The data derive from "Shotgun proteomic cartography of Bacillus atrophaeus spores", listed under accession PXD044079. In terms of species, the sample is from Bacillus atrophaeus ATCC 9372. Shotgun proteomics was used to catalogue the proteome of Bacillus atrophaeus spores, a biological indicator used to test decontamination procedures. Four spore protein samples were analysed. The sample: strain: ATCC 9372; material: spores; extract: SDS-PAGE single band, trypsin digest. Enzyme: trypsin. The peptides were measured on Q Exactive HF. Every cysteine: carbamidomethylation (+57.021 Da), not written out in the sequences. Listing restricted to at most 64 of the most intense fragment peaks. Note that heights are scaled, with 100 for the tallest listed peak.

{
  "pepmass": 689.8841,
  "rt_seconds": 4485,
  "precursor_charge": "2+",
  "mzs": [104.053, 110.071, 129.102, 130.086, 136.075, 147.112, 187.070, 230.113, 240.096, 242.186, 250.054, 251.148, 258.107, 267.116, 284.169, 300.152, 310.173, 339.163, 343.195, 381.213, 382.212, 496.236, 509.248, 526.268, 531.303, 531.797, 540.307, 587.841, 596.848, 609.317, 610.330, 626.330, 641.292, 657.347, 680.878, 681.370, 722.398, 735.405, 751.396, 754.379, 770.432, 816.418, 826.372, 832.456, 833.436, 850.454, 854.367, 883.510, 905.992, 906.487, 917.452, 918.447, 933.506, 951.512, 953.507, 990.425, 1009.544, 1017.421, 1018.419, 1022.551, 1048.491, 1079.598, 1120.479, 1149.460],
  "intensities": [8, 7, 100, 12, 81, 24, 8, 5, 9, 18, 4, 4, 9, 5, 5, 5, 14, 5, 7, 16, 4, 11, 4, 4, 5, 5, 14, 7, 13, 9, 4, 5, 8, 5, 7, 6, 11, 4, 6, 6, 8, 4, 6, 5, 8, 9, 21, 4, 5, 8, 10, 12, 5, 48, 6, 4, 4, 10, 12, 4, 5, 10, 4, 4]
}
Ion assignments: {"129.10": "y_1-H2O+", "130.09": "y_1-NH3+", "136.08": "Y immonium", "147.11": "y_1+", "187.07": "b_2+", "230.11": "internal TQ", "242.19": "internal LK", "300.15": "b_3+", "310.17": "y_2+", "343.20": "internal TQI", "381.21": "y_3+", "496.24": "y_4+", "531.30": "y_9-H2O++", "531.80": "y_9-NH3++", "540.31": "y_9++", "587.84": "y_10-H2O++", "596.85": "y_10++", "609.32": "y_5+", "657.35": "b_6+", "680.88": "parent-H2O++", "681.37": "parent-NH3++", "722.40": "y_6+", "770.43": "b_7+", "832.46": "y_7-H2O+", "833.44": "y_7-NH3+", "850.45": "y_7+", "883.51": "b_8+", "933.51": "y_8-H2O+", "951.51": "y_8+", "1079.60": "y_9+"}
Candidate: ADLKTQIIDAYK, 99%
Modified residues: none; Molecular formula: C62H103N15O20; Cleavages seen: 10 of 11; From protein: NAD(P)H-flavin oxidoreductase (BATR1942_01490, A0ABM5LTT6); Protein's organism: Bacillus atrophaeus; Neutral mass: 1377.754 Da; Stretches of unproven order: A1-D2
Probable second peptide in the scan: RFEEEYYMYLDQNHK/3 at m/z 688.98, with y_2+ 284.17, y_4+ 526.27, y_5+ 641.29, y_6+ 754.38, b_7+ 1017.42